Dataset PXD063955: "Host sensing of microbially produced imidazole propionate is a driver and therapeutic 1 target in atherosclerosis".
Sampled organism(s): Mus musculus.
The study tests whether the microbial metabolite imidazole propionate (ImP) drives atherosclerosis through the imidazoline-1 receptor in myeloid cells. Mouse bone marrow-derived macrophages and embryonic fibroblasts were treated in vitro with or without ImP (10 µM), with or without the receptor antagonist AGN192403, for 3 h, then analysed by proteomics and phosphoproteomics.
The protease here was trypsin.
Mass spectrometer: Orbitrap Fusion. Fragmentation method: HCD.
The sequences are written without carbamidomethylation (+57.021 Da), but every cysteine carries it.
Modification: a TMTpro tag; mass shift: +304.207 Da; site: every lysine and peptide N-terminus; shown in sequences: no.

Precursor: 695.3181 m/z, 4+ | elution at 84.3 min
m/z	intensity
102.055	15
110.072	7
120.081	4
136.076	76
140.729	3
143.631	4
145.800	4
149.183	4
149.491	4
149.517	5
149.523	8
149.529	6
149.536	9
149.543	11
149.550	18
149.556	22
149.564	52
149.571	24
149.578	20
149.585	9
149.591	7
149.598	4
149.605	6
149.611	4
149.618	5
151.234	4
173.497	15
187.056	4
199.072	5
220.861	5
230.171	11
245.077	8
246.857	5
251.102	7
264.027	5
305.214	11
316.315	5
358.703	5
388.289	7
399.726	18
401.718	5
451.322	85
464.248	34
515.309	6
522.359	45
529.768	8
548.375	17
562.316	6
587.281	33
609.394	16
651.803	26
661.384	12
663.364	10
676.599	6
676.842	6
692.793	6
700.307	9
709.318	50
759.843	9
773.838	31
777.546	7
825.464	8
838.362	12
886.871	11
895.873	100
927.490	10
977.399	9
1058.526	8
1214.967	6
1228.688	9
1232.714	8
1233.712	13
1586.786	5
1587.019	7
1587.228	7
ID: GLGEHEMDEDEEDYESSAK (0.99)
Molecular formula: C103[13C]14H178N24[15N]4O47S; Monoisotopic mass: 2777.2471 Da; Error: -1.4 ppm; Protein match: Leucyl-cystinyl aminopeptidase (Lnpep, Q8C129); Organism: Mus musculus
Annotated peaks:
m/z 102.055: imm E
m/z 110.072: imm H
m/z 136.076: imm Y
m/z 245.077: int DE
m/z 305.214: tag ion
m/z 399.726: b(5)++
m/z 451.322: y(1)+
m/z 464.248: b(6)++
m/z 522.359: y(2)+
m/z 529.768: b(7)++
m/z 587.281: b(8)++
m/z 609.394: y(3)+
m/z 651.803: b(9)++
m/z 661.384: b(4)+
m/z 700.307: b(10)-H2O++
m/z 709.318: b(10)++
m/z 773.838: b(11)++
m/z 825.464: y(5)+
m/z 838.362: b(12)++
m/z 886.871: b(13)-H2O++
m/z 895.873: b(13)++
m/z 927.490: b(6)+
m/z 977.399: b(14)++
m/z 1058.526: b(7)+